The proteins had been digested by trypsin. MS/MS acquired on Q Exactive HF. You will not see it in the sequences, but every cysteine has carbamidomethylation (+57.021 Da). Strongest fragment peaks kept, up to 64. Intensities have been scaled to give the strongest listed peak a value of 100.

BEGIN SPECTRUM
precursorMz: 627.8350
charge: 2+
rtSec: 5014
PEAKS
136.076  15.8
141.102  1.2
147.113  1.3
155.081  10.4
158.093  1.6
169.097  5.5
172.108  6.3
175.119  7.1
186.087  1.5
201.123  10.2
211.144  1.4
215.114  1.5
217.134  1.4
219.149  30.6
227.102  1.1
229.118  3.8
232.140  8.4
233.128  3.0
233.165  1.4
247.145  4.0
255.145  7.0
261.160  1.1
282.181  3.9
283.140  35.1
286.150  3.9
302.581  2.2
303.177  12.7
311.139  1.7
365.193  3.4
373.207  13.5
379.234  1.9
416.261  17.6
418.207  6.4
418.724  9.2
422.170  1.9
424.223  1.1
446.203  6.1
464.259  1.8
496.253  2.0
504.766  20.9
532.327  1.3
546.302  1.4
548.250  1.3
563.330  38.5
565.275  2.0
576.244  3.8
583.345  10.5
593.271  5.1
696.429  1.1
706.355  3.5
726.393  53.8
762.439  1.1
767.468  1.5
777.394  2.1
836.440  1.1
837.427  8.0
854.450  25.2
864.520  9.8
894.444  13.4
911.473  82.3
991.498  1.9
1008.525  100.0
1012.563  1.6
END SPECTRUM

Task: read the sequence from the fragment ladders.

The neutral mass is 1253.655 Da for the 2+ precursor at m/z 627.8350.

Stepping through the y ions from the C-terminus, beginning from water plus a proton (19.018):
y1 175.119: +156.101 = R
y2 232.140: +57.021 = G
y3 303.177: +71.037 = A
y4 416.261: +113.084 = L/I
y5 563.330: +147.069 = F
y6 726.393: +163.063 = Y
y7 854.450: +128.057 = Q
y8 911.473: +57.023 = G
y9 1008.525: +97.052 = P
MH+ exceeds the last y ion by 246.14, corresponding to perhaps F + V (order unknown)

What the steps support is [gap 246.14]PGQYFLAGR; they leave the rest open. L is written for L/I.

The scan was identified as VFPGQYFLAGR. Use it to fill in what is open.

246.14: VF, 246.137 by calculation
Total: 1253.656 Da calculated, 1253.655 Da from the precursor.

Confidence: 0.99
Ions assigned: 175.12 [y1 +R], 232.14 [y2 +G], 303.18 [y3 +A], 416.26 [y4 +L], 563.33 [y5 +F], 726.39 [y6 +Y], 854.45 [y7 +Q], 911.47 [y8 +G], 1008.53 [y9 +P], 504.77 [y9²⁺], 247.15 [b2 +VF], 158.09 [y1-NH3], 215.11 [y2-NH3], 286.15 [y3-NH3], 546.30 [y5-NH3], 837.43 [y7-NH3], 894.44 [y8-NH3], 991.50 [y9-NH3], 496.25 [y9-NH3²⁺], 219.15 [a2], 155.08 [PG internal], 186.09 [GQ internal], 233.17 [FL-CO internal], 261.16 [FL internal], 283.14 [PGQ internal], 311.14 [YF internal], 424.22 [YFL internal], 446.20 [PGQY internal], 593.27 [PGQYF internal], 706.36 [PGQYFL internal], 136.08 [Imm-Y]